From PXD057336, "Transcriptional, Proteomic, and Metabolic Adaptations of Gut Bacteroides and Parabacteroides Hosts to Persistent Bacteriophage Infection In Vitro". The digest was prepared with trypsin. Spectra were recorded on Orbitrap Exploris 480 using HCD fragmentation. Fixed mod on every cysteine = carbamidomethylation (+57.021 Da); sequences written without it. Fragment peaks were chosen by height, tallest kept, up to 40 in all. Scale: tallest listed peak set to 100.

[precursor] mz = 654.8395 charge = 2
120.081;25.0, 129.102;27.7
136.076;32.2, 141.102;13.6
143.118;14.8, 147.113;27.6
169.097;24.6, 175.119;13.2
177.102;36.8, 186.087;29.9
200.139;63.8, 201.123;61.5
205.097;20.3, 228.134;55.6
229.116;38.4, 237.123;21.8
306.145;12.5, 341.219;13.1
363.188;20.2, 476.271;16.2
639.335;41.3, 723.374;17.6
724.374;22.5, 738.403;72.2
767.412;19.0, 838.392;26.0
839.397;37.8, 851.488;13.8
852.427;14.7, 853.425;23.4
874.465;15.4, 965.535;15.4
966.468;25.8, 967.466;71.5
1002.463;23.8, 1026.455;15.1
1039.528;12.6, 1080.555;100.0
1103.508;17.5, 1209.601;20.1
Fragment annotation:
y9+ 1080.555
y6+ 738.403
a2+ 201.123
y5+ 639.335
b2+ 229.116
imm Y 136.076
y1-H2O+ 129.102
y1+ 147.113
y3+ 363.188
y10+ 1209.601
y4+ 476.271
y8+ 965.535
y7+ 851.488
Proposed peptide: VEDNIVYLSEK (confidence 99%)
Elemental formula: C58H93N13O21 | Calculated mass: 1307.6609 Da | Precursor error: +2.7 ppm | Bonds covered: 9 of 10 | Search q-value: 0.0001 | Residues the ladder does not order: S9-E10